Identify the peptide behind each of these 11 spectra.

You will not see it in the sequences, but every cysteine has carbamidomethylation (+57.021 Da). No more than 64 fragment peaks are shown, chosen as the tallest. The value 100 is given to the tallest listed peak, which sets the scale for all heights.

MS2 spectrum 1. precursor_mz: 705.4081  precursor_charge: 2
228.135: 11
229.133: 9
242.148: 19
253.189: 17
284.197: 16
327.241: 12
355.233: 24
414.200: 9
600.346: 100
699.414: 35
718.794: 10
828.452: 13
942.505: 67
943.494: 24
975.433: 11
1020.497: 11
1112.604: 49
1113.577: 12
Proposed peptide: IAIGINEVPGSLAR (90%)
Mods: none; Theoretical neutral mass: 1408.8038 Da; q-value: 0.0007; Source protein: Large ribosomal subunit protein uL10 (rplJ, B1XJH0); Protein positions: 151-164; Neutral mass: 1408.802 Da
Ion assignments:
m/z 228.135: internal-IN
m/z 242.148: internal-AIG
m/z 284.197: internal-IGI
m/z 327.241: a4
m/z 355.233: b4
m/z 414.200: internal-GINE
m/z 600.346: y6
m/z 699.414: y7
m/z 828.452: y8
m/z 942.505: y9
m/z 1112.604: y11

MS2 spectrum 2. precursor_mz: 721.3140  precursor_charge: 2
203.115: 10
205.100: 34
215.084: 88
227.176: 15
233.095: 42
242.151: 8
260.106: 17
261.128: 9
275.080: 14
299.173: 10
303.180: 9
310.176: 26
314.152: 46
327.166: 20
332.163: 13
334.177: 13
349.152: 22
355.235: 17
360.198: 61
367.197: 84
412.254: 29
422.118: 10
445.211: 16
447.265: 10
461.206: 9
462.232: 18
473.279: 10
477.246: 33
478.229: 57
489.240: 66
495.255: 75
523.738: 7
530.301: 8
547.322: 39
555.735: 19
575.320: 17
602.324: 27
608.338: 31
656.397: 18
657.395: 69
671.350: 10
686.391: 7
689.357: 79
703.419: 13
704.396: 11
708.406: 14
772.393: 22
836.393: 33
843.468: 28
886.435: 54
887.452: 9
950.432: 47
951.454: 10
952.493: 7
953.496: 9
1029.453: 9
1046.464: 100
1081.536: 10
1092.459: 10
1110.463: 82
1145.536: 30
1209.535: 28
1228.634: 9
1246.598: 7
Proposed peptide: MTVCNM(ox)SIEGGAR (99%)
Mods: oxidation on M6; Theoretical neutral mass: 1440.6160 Da; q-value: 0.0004; Neutral mass: 1440.613 Da
Ion assignments:
m/z 205.100: a2
m/z 215.084: b2-18
m/z 233.095: b2
m/z 303.180: y3
m/z 314.152: b3-18
m/z 332.163: b3
m/z 360.198: y4
m/z 422.118: internal-CNM(ox)
m/z 489.240: y5
m/z 523.738: y10-64(2+)
m/z 555.735: y10(2+)
m/z 602.324: y6
m/z 671.350: y7-18
m/z 689.357: y7
m/z 772.393: y8-64
m/z 836.393: y8
m/z 886.435: y9-64
m/z 950.432: y9
m/z 1046.464: y10-64
m/z 1092.459: y10-18
m/z 1110.463: y10
m/z 1145.536: y11-64
m/z 1209.535: y11

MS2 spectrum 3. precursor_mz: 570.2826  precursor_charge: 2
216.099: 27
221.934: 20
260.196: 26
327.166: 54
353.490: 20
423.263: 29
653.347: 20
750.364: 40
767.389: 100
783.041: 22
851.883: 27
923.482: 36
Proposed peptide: ESGVNTEYLK (99%)
Mods: none; Theoretical neutral mass: 1138.5506 Da; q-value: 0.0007; Source protein: Acetolactate synthase small subunit (ilvN, A0ABT6F208); Protein positions: 157-166; Neutral mass: 1138.551 Da
Ion assignments:
m/z 260.196: y2
m/z 423.263: y3
m/z 653.347: y5
m/z 750.364: y6-17
m/z 767.389: y6
m/z 923.482: y8

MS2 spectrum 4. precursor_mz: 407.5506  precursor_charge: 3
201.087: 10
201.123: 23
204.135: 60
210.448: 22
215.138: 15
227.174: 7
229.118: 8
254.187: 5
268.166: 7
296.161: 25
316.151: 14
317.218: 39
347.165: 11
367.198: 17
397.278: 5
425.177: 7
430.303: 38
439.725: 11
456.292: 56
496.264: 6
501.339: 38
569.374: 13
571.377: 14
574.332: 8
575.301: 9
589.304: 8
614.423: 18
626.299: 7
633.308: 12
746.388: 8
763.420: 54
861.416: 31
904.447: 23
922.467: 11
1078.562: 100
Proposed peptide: AASLDLFRGDR (99%)
Mods: none; Theoretical neutral mass: 1219.6309 Da; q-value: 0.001; Source protein: Phycobiliprotein ApcE (apcE, O68973); Protein positions: 200-210; Neutral mass: 1219.630 Da
Ion assignments:
m/z 316.151: internal-SLD
m/z 347.165: y3
m/z 439.725: y7(2+)
m/z 496.264: y8(2+)
m/z 575.301: y10(2+)
m/z 633.308: y5-17
m/z 746.388: y6-17
m/z 763.420: y6
m/z 861.416: y7-17
m/z 1078.562: y9

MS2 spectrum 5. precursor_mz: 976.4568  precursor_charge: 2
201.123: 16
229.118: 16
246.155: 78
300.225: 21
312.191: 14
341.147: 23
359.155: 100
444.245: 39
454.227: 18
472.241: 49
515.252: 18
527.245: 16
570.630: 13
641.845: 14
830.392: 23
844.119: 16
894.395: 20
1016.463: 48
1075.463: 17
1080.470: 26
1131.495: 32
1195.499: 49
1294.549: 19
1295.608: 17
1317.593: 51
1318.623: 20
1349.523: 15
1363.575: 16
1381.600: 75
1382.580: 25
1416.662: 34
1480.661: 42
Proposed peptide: SGVDIVSVDWTVDM(ox)ADAR (90%)
Mods: oxidation on M14; Theoretical neutral mass: 1950.8993 Da; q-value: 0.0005; Source protein: Uroporphyrinogen decarboxylase (hemE, B1XIF6); Protein positions: 261-278; Neutral mass: 1950.899 Da
Ion assignments:
m/z 201.123: internal-TV
m/z 229.118: internal-DI
m/z 246.155: y2
m/z 341.147: b4-18
m/z 359.155: b4
m/z 444.245: a5
m/z 454.227: b5-18
m/z 472.241: b5
m/z 515.252: y5-64
m/z 830.392: y8-64
m/z 894.395: y8
m/z 1080.470: y9
m/z 1131.495: y10-64
m/z 1195.499: y10
m/z 1317.593: y12-64
m/z 1381.600: y12
m/z 1416.662: y13-64
m/z 1480.661: y13

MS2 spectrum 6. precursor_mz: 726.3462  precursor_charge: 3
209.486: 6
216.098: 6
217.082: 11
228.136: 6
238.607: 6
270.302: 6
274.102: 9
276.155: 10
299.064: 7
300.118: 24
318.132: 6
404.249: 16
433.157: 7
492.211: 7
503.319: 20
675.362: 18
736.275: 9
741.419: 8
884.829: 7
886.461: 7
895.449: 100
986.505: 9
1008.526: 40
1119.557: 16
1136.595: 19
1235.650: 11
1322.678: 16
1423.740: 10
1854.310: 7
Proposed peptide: TSETDGYTSVQIGYGDVKEK (99%)
Mods: none; Theoretical neutral mass: 2176.0172 Da; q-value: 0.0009; Source protein: Large ribosomal subunit protein uL3 (rplC, B1XJT9); Protein positions: 41-60; Neutral mass: 2176.017 Da
Ion assignments:
m/z 217.082: internal-SE
m/z 274.102: internal-TDG
m/z 276.155: y2
m/z 300.118: b3-18
m/z 318.132: b3
m/z 404.249: y3
m/z 433.157: internal-SETD
m/z 503.319: y4
m/z 675.362: y6
m/z 736.275: b7-18
m/z 895.449: y8
m/z 1008.526: y9
m/z 1119.557: y10-17
m/z 1136.595: y10
m/z 1235.650: y11
m/z 1322.678: y12
m/z 1423.740: y13

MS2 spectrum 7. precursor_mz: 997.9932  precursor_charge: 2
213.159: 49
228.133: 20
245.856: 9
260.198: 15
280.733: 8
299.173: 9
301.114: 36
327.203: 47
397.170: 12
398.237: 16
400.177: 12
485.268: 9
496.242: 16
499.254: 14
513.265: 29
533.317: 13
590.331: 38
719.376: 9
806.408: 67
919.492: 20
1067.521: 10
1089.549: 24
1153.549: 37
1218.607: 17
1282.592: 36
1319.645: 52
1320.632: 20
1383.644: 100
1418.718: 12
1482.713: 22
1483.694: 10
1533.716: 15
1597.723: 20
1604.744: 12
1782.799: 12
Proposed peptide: VLNADVTESM(ox)ISEGCIIK (99%)
Mods: oxidation on M10; Theoretical neutral mass: 1993.9700 Da; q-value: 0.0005; Source protein: Glucose-1-phosphate adenylyltransferase (glgC, B1XLF1); Protein positions: 301-318; Neutral mass: 1993.972 Da
Ion assignments:
m/z 213.159: b2
m/z 228.133: internal-LN
m/z 260.198: y2
m/z 301.114: internal-NAD
m/z 327.203: b3
m/z 398.237: b4
m/z 485.268: a5
m/z 496.242: b5-17
m/z 513.265: b5
m/z 533.317: y4
m/z 590.331: y5
m/z 719.376: y6
m/z 806.408: y7
m/z 919.492: y8
m/z 1153.549: y10
m/z 1218.607: y11-64
m/z 1282.592: y11
m/z 1319.645: y12-64
m/z 1383.644: y12
m/z 1418.718: y13-64
m/z 1482.713: y13
m/z 1597.723: y14
m/z 1782.799: y16

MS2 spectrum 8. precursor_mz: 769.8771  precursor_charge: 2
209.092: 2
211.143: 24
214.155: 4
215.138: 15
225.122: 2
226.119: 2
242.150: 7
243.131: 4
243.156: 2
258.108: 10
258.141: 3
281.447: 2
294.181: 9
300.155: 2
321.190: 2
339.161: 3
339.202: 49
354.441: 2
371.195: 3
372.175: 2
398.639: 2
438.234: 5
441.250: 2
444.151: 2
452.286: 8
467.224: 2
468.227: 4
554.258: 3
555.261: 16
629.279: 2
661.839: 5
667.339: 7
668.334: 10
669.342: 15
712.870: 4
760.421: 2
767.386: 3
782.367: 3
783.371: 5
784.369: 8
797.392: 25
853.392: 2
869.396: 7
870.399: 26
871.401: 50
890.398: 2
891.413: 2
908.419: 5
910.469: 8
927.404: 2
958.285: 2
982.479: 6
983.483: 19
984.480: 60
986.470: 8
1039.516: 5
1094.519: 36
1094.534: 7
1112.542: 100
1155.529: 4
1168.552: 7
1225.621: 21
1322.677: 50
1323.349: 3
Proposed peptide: DAALEEIPTNFYR (90%)
Mods: none; Theoretical neutral mass: 1537.7413 Da; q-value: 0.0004; Source protein: Photosystem II assembly lipoprotein Ycf48 (ycf48, Q8RSW4); Protein positions: 300-312; Neutral mass: 1537.740 Da
Ion assignments:
m/z 258.108: b3
m/z 371.195: b4
m/z 468.227: y3-17
m/z 629.279: b6
m/z 668.334: y11-17(2+)
m/z 797.392: y6
m/z 910.469: y7
m/z 1039.516: y8
m/z 1168.552: y9

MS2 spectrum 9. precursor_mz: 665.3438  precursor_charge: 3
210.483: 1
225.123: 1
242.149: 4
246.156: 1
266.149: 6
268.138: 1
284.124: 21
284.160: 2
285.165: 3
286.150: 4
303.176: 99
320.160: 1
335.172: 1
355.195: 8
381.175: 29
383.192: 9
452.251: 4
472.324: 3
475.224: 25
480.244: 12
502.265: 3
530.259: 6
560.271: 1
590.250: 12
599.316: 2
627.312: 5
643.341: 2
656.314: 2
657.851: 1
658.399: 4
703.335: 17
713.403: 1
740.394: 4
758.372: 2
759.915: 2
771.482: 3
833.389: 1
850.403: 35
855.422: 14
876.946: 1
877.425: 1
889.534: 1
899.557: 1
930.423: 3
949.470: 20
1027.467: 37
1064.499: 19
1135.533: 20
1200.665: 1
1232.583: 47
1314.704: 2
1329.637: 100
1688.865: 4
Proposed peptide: LQSM(ox)GFNGEDKLWLLAR (90%)
Mods: oxidation on M4; Theoretical neutral mass: 1993.0091 Da; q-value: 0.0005; Source protein: Photosystem II assembly lipoprotein Ycf48 (ycf48, Q8RSW4); Protein positions: 219-235; Neutral mass: 1993.010 Da
Ion assignments:
m/z 225.123: b2-17
m/z 242.149: b2
m/z 246.156: y2
m/z 472.324: y4
m/z 657.851: y11(2+)
m/z 658.399: y5
m/z 759.915: y13(2+)
m/z 771.482: y6
m/z 876.946: y15(2+)
m/z 1200.665: y10
m/z 1314.704: y11
m/z 1688.865: y15-64

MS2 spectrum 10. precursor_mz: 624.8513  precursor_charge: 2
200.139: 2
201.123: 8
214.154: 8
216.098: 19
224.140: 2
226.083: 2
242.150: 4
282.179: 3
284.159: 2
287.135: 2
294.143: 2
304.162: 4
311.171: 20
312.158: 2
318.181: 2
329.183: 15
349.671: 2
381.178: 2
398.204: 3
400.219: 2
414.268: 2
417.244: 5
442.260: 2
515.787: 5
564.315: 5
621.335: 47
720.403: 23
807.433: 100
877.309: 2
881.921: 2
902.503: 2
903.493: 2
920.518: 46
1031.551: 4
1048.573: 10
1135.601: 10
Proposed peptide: AKELAAAGINYK (90%)
Mods: none; Theoretical neutral mass: 1247.6874 Da; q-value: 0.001; Source protein: ATP synthase gamma chain (atpG, B1XHY7); Protein positions: 105-116; Neutral mass: 1247.688 Da
Ion assignments:
m/z 200.139: b2
m/z 242.150: internal-AGI
m/z 284.159: b6-17(2+)
m/z 311.171: b3-18
m/z 312.158: b3-17
m/z 329.183: b3
m/z 414.268: a4
m/z 442.260: b4
m/z 807.433: y8
m/z 903.493: y9-17
m/z 920.518: y9
m/z 1031.551: y10-18

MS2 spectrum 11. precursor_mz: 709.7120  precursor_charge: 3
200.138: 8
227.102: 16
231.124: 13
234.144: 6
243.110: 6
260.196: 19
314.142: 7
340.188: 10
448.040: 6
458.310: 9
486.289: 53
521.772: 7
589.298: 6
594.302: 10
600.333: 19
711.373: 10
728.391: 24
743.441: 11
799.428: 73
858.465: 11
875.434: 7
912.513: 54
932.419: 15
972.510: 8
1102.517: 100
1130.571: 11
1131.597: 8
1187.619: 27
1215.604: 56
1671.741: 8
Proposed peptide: GNDQVRFDLGILAQNPEIK (90%)
Mods: none; Theoretical neutral mass: 2126.1120 Da; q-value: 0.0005; Source protein: Argininosuccinate synthase (argG, B1XN65); Protein positions: 124-142; Neutral mass: 2126.114 Da
Ion assignments:
m/z 227.102: internal-PE
m/z 243.110: internal-QN
m/z 260.196: y2
m/z 314.142: internal-AQN
m/z 340.188: internal-PEI
m/z 486.289: y4
m/z 600.333: y5
m/z 728.391: y6
m/z 799.428: y7
m/z 912.513: y8
m/z 932.419: b8
m/z 1102.517: b10
m/z 1187.619: a11
m/z 1215.604: b11

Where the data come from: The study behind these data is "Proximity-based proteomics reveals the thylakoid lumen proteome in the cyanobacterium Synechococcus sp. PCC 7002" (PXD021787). Species listed for the study: Synechococcus sp. and Picosynechococcus sp. PCC 7002. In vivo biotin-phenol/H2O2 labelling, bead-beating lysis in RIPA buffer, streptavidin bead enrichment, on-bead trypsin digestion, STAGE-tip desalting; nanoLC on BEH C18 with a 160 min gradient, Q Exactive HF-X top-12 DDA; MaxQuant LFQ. The enzyme used for digestion was trypsin. What were the spectra measured on? Q Exactive HF-X. Charge deconvolution was applied to those fragments whose charge was readable.